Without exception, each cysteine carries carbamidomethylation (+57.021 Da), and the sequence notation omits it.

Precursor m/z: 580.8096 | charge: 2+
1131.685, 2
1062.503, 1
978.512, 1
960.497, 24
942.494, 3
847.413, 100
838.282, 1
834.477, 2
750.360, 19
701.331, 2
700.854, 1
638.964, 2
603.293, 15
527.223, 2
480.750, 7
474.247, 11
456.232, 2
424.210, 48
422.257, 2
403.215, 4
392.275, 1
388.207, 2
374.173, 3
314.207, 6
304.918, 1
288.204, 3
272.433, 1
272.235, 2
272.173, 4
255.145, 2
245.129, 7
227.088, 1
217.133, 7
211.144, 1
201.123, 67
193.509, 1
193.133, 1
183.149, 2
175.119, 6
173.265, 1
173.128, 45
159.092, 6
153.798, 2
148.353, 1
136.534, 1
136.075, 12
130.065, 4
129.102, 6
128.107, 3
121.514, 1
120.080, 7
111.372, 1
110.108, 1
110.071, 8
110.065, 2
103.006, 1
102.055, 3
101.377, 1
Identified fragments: y1 +R = 175.119, y2 +P = 272.173, y3 +M = 403.215, y4 +A = 474.247, y5 +E = 603.293, y6 +F = 750.360, y7 +P = 847.413, y7++ = 424.210, y8 +L = 960.497, y8++ = 480.750, b2 +TV = 201.123, b3 +L = 314.207, y2-NH3 = 255.145, y8-H2O = 942.494, a2 = 173.128, LP-CO internal = 183.149, LP internal = 211.144, PF-CO internal = 217.133, PF internal = 245.129, PFE internal = 374.173, Imm-E = 102.055, Imm-F = 120.080
Hits:
* TVLPFEAMPR | 0.99
Molecular formula: C53H85N13O14S | Calculated mass: 1159.6060 Da | Mass error: -1.1 ppm | Matched intensity: 82% | Precursor neutral mass: 1159.605 Da | Order not fixed by the main ion series: T1-V2

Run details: The biological material was derived from Homo sapiens. Digestion of the proteins employed trypsin. Fragmentation type: HCD.